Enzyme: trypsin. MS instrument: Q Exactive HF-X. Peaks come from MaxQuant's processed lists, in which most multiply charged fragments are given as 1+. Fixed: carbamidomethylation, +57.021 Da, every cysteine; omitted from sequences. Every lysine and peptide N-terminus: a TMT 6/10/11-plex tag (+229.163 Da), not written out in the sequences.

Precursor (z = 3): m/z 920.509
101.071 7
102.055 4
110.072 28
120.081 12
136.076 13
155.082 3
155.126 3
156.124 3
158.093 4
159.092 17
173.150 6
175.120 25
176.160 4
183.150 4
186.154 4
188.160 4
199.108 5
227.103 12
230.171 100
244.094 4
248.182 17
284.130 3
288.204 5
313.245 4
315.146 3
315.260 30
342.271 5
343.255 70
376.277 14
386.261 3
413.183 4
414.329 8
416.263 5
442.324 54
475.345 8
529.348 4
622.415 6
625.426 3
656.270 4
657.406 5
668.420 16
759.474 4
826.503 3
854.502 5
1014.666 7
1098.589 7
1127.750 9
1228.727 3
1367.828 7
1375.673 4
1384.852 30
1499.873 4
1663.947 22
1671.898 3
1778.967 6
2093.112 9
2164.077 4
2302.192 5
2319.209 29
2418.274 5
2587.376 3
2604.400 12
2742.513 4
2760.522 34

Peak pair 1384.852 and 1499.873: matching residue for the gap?
The spacing of 115.021 matches aspartate (D), whose residue mass is 115.027.

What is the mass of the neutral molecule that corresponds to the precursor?
In daltons, 2758.505, from (m/z − 1.00728) × 3.

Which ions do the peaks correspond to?
175.12	y1 +R
288.20	y2 +I
416.26	y3 +Q
529.35	y4 +L
657.41	y5 +Q
1014.67	y6 +K
1127.75	y7 +I
1384.85	y9 +QE
1499.87	y10 +D
343.26	b1 +I
442.32	b2 +V
668.42	b4 +PE
854.50	b5 +W
1375.67	b9
158.09	y1-NH3
1367.83	y9-NH3
315.26	a1
414.33	a2
826.50	a5
199.11	internal PE-CO
227.10	internal PE
244.09	internal QD
315.15	internal WQ
413.18	internal PEW
656.27	internal PEWQD
101.07	imm(Q)
102.06	imm(E)
136.08	imm(Y)
159.09	imm(W)
230.17	intact tag

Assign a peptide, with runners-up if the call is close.
IVPEWQDYDQEIKQLQIR
Reliability: 0.99
Runners-up: -

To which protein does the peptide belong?
UDP-glucose:glycoprotein glucosyltransferase 1 (UGGT1, Q9NYU2), residues 1509 to 1526.